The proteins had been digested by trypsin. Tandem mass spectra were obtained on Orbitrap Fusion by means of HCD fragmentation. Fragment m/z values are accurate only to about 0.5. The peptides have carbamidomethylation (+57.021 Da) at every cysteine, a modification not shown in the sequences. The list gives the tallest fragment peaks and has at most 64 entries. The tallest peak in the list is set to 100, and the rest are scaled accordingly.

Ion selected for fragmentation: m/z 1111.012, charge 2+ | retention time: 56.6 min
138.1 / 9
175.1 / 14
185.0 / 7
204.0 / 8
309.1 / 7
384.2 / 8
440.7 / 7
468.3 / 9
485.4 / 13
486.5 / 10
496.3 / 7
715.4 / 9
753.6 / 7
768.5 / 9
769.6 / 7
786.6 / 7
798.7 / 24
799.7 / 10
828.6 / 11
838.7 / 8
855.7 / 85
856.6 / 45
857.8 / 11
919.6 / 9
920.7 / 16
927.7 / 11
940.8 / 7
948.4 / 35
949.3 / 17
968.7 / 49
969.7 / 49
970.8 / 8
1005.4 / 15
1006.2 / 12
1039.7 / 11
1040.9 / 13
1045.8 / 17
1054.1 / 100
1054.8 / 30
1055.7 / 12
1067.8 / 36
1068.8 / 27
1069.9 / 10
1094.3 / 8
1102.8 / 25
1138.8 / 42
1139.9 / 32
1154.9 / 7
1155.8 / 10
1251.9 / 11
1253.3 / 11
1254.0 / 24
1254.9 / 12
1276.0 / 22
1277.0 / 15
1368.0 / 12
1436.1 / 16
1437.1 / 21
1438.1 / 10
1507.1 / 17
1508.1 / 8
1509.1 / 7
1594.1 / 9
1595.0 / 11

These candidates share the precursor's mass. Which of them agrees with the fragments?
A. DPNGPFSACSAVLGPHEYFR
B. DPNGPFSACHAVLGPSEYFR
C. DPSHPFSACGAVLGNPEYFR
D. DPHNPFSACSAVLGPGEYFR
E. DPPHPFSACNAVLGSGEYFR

Choice B (DPNGPFSACHAVLGPSEYFR).

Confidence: near certain, 99%
Ions assigned:
485.4 → y3
798.7 → y6
855.7 → y7
968.7 → y8
1067.8 → y9
1138.8 → y10
1276.0 → y11
1436.1 → y12
1507.1 → y13
1594.1 → y14
919.6 → y16^2+
948.4 → y17^2+
1005.4 → y18^2+
384.2 → b4
715.4 → b7
786.6 → b8
1154.9 → b11
1254.0 → b12
468.3 → y3-NH3
838.7 → y7-NH3
309.1 → b3-H2O
768.5 → b8-H2O
799.7 → y6 M+1
856.6 → y7 M+1
1068.8 → y9 M+1
1139.9 → y10 M+1
1254.9 → b12 M+1
1277.0 → y11 M+1
1508.1 → y13 M+1
1595.0 → y14 M+1